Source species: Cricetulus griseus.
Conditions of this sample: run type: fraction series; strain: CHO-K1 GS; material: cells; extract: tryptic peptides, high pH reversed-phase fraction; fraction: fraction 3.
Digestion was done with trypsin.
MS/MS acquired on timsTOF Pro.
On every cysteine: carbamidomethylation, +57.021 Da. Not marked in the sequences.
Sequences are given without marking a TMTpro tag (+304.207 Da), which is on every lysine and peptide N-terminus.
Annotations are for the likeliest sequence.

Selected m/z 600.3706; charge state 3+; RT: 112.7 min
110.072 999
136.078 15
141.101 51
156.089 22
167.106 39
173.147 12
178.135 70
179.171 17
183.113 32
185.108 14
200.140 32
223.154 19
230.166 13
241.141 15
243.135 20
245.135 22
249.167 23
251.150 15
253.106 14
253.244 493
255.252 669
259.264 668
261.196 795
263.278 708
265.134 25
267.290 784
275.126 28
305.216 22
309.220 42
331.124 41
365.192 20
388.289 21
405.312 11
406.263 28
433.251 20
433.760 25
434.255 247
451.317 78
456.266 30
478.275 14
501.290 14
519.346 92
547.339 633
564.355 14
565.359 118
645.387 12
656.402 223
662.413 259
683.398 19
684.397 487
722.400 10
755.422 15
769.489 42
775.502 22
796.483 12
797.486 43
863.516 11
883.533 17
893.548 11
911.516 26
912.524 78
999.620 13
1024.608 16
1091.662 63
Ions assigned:
y1 +K	451.317
y2 +N	565.359
y3 +P	662.413
y4 +I	775.502
b1 +E	434.255
b2 +L	547.339
b3 +H	684.397
b4 +I	797.486
b5 +N	911.516
b5++	456.266
b6 +I	1024.608
y3-NH3	645.387
a1	406.263
a2	519.346
a3	656.402
a4	769.489
a5	883.533
int. HIN	365.192
int. LHIN	478.275
imm(H)	110.072
cleaved tag	305.216
Possible peptides:
* ELHINIIPNK (confidence 0.50)
* ELHINLIPNK (confidence 0.50)